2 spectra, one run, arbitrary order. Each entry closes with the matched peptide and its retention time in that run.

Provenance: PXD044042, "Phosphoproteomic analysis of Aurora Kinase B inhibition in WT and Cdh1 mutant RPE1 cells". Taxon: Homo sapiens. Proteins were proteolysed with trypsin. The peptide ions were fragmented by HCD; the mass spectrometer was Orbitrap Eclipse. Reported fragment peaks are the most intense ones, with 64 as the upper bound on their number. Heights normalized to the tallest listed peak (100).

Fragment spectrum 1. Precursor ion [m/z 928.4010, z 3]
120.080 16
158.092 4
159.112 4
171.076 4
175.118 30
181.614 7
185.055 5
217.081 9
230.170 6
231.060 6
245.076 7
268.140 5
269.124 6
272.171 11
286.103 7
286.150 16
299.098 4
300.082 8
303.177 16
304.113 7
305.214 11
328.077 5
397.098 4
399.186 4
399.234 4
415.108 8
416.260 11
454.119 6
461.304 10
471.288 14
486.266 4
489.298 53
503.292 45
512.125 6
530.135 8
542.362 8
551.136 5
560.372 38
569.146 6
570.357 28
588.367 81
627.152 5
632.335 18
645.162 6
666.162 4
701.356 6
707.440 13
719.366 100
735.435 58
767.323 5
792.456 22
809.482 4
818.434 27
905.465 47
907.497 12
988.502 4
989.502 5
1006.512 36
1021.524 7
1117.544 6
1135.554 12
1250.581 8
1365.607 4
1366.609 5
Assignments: {"719.366": "y6", "588.367": "b3", "735.435": "b4", "489.298": "b2", "905.465": "y8", "503.292": "y4", "560.372": "a3", "1006.512": "y9", "175.118": "y1", "570.357": "b3-H2O", "818.434": "y7", "792.456": "b5", "632.335": "y5", "286.150": "y2-NH3", "303.177": "y2", "120.080": "imm. F", "471.288": "b2-H2O", "707.440": "a4", "1135.554": "y10", "416.260": "y3", "305.214": "whole tag", "461.304": "a2", "217.081": "internal-SE", "1250.581": "y11", "245.076": "internal-DE", "304.113": "internal-SES", "286.103": "internal-SES-H2O", "1021.524": "b7", "231.060": "internal-DD", "1117.544": "y10-H2O", "701.356": "y6-H2O", "1366.609": "y12 M+1", "989.502": "y9-H2O M+1", "486.266": "y4-NH3", "399.234": "y3-NH3", "988.502": "y9-H2O", "1365.607": "y12", "158.092": "y1-NH3"}
Best match: [+304.2071]-PSVFGNDS[+79.9663]DDDDETSVSESLQR (99%)
RT: 59.6 min

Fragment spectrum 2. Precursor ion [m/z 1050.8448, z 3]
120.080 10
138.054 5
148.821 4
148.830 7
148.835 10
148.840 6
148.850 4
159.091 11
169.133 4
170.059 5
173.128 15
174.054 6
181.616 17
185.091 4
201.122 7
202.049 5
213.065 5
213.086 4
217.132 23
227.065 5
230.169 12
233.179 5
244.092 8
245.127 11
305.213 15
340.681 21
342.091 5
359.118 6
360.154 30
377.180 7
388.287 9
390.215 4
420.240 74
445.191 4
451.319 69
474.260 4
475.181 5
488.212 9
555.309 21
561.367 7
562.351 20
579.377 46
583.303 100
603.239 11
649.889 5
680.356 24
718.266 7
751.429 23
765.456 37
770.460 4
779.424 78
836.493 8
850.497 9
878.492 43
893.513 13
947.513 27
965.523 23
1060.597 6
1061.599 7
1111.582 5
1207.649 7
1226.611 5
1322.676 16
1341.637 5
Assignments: {"583.303": "b2", "779.424": "b4", "420.240": "b1", "451.319": "y1", "579.377": "y2", "878.492": "b5", "765.456": "y3", "360.154": "internal-DPF", "947.513": "b6-H2O", "680.356": "b3", "217.132": "internal-PF-CO", "965.523": "b6", "751.429": "a4", "555.309": "a2", "562.351": "y2-NH3", "1322.676": "b9", "173.128": "internal-SI-CO", "305.213": "whole tag", "893.513": "y5", "159.091": "imm. W", "245.127": "internal-PF", "603.239": "internal-PFDQD", "120.080": "imm. F", "850.497": "a5", "488.212": "internal-PFDQ", "836.493": "y4", "244.092": "internal-DQ", "561.367": "y2-H2O", "201.122": "internal-SI", "718.266": "internal-PFDQDD", "1207.649": "b8", "1061.599": "b7-H2O M+1", "1060.597": "b7-H2O", "359.118": "internal-DQD", "475.181": "internal-DPFD", "1341.637": "y8", "1226.611": "y7", "1111.582": "y6", "445.191": "internal-SIED", "213.086": "internal-DP", "185.091": "internal-DP-CO"}
Best match: [+304.2071]-DYPVVSIEDPFDQDDW[+31.9898]GAWQK[+304.2071] (90%)
RT: 112.5 min